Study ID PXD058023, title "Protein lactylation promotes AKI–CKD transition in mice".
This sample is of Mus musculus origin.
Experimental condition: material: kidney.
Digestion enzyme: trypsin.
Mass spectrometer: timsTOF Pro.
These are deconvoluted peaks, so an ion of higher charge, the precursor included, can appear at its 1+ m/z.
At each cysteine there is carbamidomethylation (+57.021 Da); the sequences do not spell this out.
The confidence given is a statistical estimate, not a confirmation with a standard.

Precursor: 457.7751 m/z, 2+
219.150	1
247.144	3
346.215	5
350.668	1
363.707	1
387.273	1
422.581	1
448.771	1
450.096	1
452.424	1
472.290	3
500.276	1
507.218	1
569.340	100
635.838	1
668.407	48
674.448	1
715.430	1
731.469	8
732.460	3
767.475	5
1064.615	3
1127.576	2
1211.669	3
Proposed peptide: FVVPK(lac)PR
How sure: leaning, 75%
Assigned peaks: [(569.340, "y4"), (668.407, "y5"), (767.475, "y6"), (346.215, "b3"), (472.290, "y3"), (247.144, "b2"), (219.150, "a2"), (448.771, "precursor-18(2+)")]